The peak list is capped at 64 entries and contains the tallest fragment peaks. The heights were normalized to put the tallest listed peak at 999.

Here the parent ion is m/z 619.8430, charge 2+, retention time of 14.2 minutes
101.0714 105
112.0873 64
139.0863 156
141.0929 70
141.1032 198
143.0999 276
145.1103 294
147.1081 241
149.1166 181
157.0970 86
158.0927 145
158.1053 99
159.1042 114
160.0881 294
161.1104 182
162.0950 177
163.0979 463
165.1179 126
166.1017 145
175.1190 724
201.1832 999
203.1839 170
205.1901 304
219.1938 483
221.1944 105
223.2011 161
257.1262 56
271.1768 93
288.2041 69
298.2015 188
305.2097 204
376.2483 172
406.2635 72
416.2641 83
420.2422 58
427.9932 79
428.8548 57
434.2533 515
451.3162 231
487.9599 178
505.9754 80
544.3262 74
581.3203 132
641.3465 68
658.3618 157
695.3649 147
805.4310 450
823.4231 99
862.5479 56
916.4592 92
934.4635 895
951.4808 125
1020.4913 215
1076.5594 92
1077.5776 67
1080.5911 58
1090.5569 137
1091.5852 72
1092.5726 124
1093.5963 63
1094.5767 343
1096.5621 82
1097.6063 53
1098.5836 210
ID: [iTRAQ8plex]-EFNQQIR
Probability: 0.99
Modified residues: an iTRAQ 8-plex tag on the N-terminus | Molecular formula: C47[13C]7H87N16[15N]O16 | Error: -0.6 ppm | Matched intensity: 34% | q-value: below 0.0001
Peak labels:
101.0714: imm. Q
112.0873: imm. R-NH3
158.0927: y1-NH3
175.1190: y1
271.1768: y2-NH3
288.2041: y2
305.2097: tag ion
406.2635: a1
416.2641: y3
434.2533: b1
544.3262: y4
581.3203: b2
658.3618: y5
695.3649: b3
805.4310: y6
823.4231: b4
934.4635: b5-NH3
951.4808: b5

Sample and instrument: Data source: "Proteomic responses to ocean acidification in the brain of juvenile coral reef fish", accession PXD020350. organism=Acanthochromis polyacanthus. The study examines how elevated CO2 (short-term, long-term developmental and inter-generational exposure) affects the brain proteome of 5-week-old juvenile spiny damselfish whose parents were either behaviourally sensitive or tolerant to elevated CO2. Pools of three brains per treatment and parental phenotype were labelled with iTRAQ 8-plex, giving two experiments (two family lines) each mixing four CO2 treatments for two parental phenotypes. Experimental condition: material: whole brain; time: juvenile, 5 weeks old; extract: protein, tryptic peptides, SCX fractionated; mixed channels: control and elevated CO2 (short-term, long-term, inter-generational) for sensitive and tolerant parental phenotypes. Proteins were cut into peptides with trypsin. Data were collected on Q Exactive HF.